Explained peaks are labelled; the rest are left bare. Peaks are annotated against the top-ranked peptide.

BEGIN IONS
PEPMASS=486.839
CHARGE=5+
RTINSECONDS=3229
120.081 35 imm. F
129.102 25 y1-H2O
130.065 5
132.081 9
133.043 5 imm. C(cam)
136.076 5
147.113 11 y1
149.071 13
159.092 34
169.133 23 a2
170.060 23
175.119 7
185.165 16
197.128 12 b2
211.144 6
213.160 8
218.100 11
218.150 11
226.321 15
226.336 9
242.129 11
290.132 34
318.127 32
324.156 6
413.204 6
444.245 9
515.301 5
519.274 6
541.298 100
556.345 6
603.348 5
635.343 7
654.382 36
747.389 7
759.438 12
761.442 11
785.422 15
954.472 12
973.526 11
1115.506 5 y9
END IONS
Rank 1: VPVPDERFDFLC[Carbamidomethyl]QC[Carbamidomethyl]HKPASK
Probability: 0.60
Alternative assignments: something unlisted, probability 0.40
Observed mass: 2429.159 Da
Probable second peptide in the scan: WMIPPEAK (2+, m/z 486.25): y2 218.150, b2 318.127, y4 444.245, y5 541.298, y6 654.382, y7 785.422

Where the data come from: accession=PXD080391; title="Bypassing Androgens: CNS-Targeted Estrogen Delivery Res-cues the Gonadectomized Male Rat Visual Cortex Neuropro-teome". Sample: Rattus norvegicus. Sample conditions: strain: Brown Norway; material: visual cortex; treatment: orchiectomy. The protease used was trypsin. Instrument: Orbitrap Exploris 480.